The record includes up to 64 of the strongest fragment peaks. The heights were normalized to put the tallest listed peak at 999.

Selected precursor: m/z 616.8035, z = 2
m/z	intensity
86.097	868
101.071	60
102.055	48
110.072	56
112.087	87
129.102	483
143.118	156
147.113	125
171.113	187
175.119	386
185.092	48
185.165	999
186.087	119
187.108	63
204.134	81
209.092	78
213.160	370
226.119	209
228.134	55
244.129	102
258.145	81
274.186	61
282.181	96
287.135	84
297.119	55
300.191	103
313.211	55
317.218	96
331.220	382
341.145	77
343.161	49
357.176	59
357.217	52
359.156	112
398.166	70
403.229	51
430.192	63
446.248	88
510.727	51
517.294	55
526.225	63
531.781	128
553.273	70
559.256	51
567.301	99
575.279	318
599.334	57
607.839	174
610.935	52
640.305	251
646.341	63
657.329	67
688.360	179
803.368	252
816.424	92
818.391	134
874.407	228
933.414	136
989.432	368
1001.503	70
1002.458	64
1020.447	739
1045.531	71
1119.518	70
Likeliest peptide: IVSN[Deamidated]GDEQLEK
ID confidence: secure
Competing matches: n/a
PTMs: deamidation on N4
Calculated mass: 1231.5932 Da
Error: -0.6 ppm
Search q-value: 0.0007
Protein match: Rab GTPase-activating protein 1-like (RABGAP1L, Q5R372)
Species: Homo sapiens
Precursor neutral mass: 1231.592 Da
Order not shown by the fragments: G5-D6, Q8-E10
Peaks accounted for: 86.097 L/I immonium, 101.071 Q immonium, 102.055 E immonium, 129.102 y1-18, 147.113 y1, 185.165 a2, 213.160 b2, 258.145 y2-18, 282.181 b3-18, 300.191 b3, 359.156 int VSN[Deamidated]G, 510.727 y9^2, 517.294 y4, 646.341 y5, 818.391 y7, 933.414 y8, 1020.447 y9, 1119.518 y10

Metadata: The study covers Homo sapiens and Mus musculus. Proteolysis: trypsin. Note that the instrument was Q Exactive.